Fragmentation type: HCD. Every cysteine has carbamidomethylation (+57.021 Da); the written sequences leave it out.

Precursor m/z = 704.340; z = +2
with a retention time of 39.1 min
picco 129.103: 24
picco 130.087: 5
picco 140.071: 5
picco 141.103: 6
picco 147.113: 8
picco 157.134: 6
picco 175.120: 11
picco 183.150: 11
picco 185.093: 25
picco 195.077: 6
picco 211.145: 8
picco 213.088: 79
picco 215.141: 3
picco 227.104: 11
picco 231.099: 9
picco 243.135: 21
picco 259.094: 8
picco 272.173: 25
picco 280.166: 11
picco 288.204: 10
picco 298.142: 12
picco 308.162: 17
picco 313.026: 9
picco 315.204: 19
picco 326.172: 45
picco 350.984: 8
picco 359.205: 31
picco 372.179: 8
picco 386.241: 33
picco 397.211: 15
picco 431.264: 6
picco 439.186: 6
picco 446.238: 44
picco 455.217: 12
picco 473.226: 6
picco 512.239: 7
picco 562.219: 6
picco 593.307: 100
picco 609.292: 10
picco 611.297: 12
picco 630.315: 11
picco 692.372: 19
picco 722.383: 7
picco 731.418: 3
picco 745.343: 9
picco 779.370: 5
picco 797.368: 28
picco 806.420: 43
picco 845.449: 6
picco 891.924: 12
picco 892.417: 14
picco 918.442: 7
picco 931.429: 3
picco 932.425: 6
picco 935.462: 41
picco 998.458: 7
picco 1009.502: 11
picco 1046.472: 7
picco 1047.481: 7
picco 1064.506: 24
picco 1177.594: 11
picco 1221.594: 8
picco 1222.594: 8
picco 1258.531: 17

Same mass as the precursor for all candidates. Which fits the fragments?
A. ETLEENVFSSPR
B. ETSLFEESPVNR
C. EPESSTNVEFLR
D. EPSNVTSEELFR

(A)

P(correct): 90%
Labelled peaks:
593.307 y5
213.088 b2-H2O
326.172 b3-H2O
446.238 y4
806.420 y7
935.462 y8
359.205 y3
797.368 b7-H2O
185.093 int SP
272.173 y2
1064.506 y9
243.135 int LE
692.372 y6
455.217 b4-H2O
1177.594 y10
175.120 y1
231.099 b2
372.179 int LEE
259.094 int EE
1047.481 y9-NH3
918.442 y8-NH3
473.226 b4
215.141 int TL